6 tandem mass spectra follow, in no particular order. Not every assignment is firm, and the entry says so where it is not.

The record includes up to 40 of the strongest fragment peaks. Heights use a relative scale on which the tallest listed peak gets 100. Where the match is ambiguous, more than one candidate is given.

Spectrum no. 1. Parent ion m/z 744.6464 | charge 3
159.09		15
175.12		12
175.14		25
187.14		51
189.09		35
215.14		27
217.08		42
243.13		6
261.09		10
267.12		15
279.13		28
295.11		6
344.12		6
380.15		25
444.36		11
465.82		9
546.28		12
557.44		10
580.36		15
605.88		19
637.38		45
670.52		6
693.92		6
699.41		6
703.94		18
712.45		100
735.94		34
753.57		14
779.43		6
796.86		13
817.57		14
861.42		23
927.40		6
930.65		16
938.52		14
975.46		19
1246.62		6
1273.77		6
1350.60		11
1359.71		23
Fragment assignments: 175.12 (y1 +R); 546.28 (y4 +AHY); 861.42 (y7 +N[+0.9840]SI); 975.46 (y8 +N); 796.86 (y13++); 217.08 (b2 +SE); 380.15 (b3 +Y); 189.09 (a2)
Best candidate: SEYMEIEEDMNN[+0.9840]SIAHYR
Match confidence: fair, 80%
Neutral mass: 2230.917 Da

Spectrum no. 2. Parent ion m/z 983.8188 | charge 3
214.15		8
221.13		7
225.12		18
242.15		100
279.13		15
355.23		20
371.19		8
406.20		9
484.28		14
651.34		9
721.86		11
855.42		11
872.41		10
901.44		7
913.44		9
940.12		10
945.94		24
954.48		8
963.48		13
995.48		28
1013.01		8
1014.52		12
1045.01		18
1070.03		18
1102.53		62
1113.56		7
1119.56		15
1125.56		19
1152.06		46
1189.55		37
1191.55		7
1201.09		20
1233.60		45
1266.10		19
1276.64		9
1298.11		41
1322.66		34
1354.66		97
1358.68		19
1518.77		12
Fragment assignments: 1189.55 (y10); 872.41 (y15++); 945.94 (y16++ +F); 995.48 (y17++ +V); 1045.01 (y18++ +V); 1102.53 (y19++ +D); 1152.06 (y20++ +V); 1233.60 (y21++ +Y); 1298.11 (y22++ +E); 1354.66 (y23++ +L); 242.15 (b2 +LQ); 355.23 (b3 +L); 484.28 (b4 +E); 1125.56 (y10-CH4SO); 963.48 (y17-CH4SO++); 1013.01 (y18-CH4SO++); 1322.66 (y23-CH4SO++); 225.12 (b2-NH3); 214.15 (a2); 406.20 (internal LEY)
Best candidate: LQLEYVDVVFAN[+0.9840]RPDPNTPM[+15.9949]EETVR
Match confidence: fair, 70%
Could also be: LQLEYVDVVFAN[+0.9840]RPDPNTP[+15.9949]MEETVR, speculative, 5%; LQLEYVDVVFAN[+0.9840]RPDP[+15.9949]NTPMEETVR, speculative, 5%
Neutral mass: 2948.435 Da

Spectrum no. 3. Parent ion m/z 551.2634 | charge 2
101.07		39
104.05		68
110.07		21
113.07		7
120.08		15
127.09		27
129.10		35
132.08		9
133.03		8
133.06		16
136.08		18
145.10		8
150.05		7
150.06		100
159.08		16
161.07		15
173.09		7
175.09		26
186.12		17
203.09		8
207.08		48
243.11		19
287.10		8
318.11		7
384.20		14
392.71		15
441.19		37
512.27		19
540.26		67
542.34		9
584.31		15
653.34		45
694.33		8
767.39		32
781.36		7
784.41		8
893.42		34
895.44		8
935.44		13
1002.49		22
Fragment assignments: 150.06 (y1 +M); 207.08 (y2 +G); 203.09 (b2 +AM); 441.19 (b4 +TH); 540.26 (b5 +V); 653.34 (b6 +I); 767.39 (b7 +N); 384.20 (b7++); 895.44 (b8 +Q); 318.11 (y3-NH3); 781.36 (y7-NH3); 935.44 (b9-NH3); 175.09 (a2); 512.27 (a5); 243.11 (internal NQ); 101.07 (imm. Q); 104.05 (imm. M); 110.07 (imm. H)
Best candidate: AMTHVINQGM
Match confidence: firm, 99%
Monoisotopic mass: 1100.5107 Da | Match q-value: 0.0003 | Neutral mass: 1100.512 Da | Peptide ends: one end was not made by the enzyme

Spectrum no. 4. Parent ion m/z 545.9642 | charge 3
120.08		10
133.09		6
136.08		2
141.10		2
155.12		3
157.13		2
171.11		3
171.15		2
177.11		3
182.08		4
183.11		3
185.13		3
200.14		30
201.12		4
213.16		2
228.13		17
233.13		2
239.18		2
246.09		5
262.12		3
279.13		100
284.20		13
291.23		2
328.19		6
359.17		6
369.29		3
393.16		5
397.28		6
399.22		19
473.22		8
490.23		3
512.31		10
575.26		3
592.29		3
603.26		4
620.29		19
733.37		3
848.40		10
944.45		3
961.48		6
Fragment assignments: 182.08 (y1 +Y); 279.13 (y2 +P); 228.13 (b2 +NI); 359.17 (b3 +M); 473.22 (b4 +N); 620.29 (b5 +F); 733.37 (b6 +I); 848.40 (b7 +D); 961.48 (b8 +I); 603.26 (b5-NH3); 944.45 (b8-NH3); 200.14 (a2); 592.29 (a5); 157.13 (internal AI-CO); 171.11 (internal VA); 185.13 (internal AI); 213.16 (internal IV); 246.09 (internal MN); 262.12 (internal NF); 284.20 (internal IVA); 328.19 (internal DIV); 393.16 (internal MNF); 397.28 (internal IVAI); 399.22 (internal DIVA); 490.23 (internal NFID); 120.08 (imm. F); 136.08 (imm. Y)
Best candidate: NIMNFIDIVAIIPY
Match confidence: firm, 99%
Monoisotopic mass: 1634.8742 Da | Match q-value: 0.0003 | Neutral mass: 1634.871 Da | Peptide ends: one end was not made by the enzyme

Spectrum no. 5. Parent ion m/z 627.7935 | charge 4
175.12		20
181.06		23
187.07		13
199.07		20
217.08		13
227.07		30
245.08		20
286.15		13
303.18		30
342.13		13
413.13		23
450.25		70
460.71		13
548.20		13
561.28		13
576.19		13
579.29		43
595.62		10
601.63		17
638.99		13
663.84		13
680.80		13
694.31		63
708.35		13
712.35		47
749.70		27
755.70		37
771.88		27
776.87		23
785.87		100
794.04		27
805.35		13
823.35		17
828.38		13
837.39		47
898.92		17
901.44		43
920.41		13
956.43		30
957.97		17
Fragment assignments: 175.12 (y1 +R); 303.18 (y2 +Q); 450.25 (y3 +F); 579.29 (y4 +E); 694.31 (y5 +N[+0.9840]); 823.35 (y6 +E); 920.41 (y7 +P); 460.71 (y7++); 708.35 (y11++); 837.39 (y13++ +EE); 901.44 (y14++ +K); 638.99 (y15+++ +I); 712.35 (y17+++ +GY); 245.08 (b2 +ED); 286.15 (y2-NH3); 561.28 (y4-H2O); 805.35 (y6-H2O); 828.38 (y13-H2O++); 227.07 (b2-H2O); 413.13 (b4-H2O); 576.19 (b5-H2O); 680.80 (b11-H2O++); 785.87 (b13-H2O++); 898.92 (b15-H2O++); 956.43 (b16-H2O++); 217.08 (a2); 187.07 (internal EG); 342.13 (internal PEN[+0.9840])
Best candidate: EDEGYIKEEERPLPEN[+0.9840]EFQR
Match confidence: firm, 99%
Monoisotopic mass: 2507.1452 Da | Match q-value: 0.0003 | Neutral mass: 2507.145 Da

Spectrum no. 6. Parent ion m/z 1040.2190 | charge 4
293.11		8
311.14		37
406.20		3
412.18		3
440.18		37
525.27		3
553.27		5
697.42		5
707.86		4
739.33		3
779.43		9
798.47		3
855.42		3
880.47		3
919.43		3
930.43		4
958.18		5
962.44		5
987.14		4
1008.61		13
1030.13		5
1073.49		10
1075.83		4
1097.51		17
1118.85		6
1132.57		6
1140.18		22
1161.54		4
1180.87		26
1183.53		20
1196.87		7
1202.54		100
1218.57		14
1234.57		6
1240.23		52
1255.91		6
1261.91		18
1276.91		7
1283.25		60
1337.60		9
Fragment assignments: 919.43 (y7); 707.86 (y11++); 311.14 (b2 +FY); 440.18 (b3 +E); 553.27 (b4 +L); 739.33 (b6 +GE); 412.18 (a3); 525.27 (a4)
Best candidate: FYELGEEAM[+15.9949]EMFREDEGYIKEEERPLPENEFQR selected as M+2
Match confidence: speculative, 30%
Could also be: FYELGEEAMEM[+15.9949]FREDEGYIKEEERPLPENEFQR selected as M+2, speculative, 25%
Neutral mass: 4156.847 Da (M+2 peak)

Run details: Species sampled: Mus musculus. Protein digestion was performed with trypsin. Run on Q Exactive.